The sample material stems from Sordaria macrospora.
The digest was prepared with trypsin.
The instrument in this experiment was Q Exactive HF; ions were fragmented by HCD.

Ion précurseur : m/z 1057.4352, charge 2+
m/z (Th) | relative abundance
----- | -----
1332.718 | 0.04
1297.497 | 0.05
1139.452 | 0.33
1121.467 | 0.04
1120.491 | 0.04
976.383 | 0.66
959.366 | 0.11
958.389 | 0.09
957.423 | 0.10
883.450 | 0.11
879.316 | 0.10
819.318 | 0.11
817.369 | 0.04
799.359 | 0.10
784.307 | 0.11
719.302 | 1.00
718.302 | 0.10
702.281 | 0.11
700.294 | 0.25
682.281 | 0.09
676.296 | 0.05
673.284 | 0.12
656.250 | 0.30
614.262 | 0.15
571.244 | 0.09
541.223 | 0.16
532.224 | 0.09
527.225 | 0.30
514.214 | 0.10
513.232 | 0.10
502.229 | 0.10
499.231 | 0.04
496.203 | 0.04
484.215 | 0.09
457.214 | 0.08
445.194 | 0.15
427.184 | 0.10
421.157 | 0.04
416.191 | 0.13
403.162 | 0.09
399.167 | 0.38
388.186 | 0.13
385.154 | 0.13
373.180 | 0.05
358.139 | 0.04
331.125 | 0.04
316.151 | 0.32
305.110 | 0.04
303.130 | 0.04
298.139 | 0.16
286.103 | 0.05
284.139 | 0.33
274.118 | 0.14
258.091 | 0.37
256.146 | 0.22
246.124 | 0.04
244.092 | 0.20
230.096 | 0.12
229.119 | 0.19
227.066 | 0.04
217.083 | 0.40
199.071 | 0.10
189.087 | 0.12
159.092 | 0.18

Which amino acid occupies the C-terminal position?
Serine, i.e. S.

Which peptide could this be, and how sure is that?
SEVESWVGTYPC(cam)PWDQSS
Est. probability: 0.90

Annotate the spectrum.
159.092 imm W, 189.087 a2, 199.071 b2-H2O, 217.083 b2, 229.119 internal EV, 230.096 internal PC(cam)-CO, 244.092 internal DQ, 246.124 internal SW-CO, 256.146 internal PW-CO, 258.091 internal PC(cam), 274.118 internal SW, 284.139 internal PW, 298.139 b3-H2O, 303.130 y3-H2O, 316.151 b3, 331.125 internal DQS, 385.154 internal ESW-H2O, 399.167 internal PWD, 403.162 internal ESW, 421.157 internal YPC(cam), 427.184 b4-H2O, 445.194 b4, 502.229 internal VESW, 514.214 b5-H2O, 527.225 internal PWDQ, 532.224 b5, 541.223 internal PC(cam)PW, 656.250 internal PC(cam)PWD, 700.294 b6-H2O, 702.281 y6-NH3, 718.302 b6, 719.302 y6, 784.307 internal PC(cam)PWDQ, 799.359 b7-H2O, 817.369 b7, 879.316 y7, 957.423 b9-H2O, 958.389 y8-H2O, 959.366 y8-NH3, 976.383 y8, 1120.491 b10-H2O, 1139.452 y9, 1297.497 y11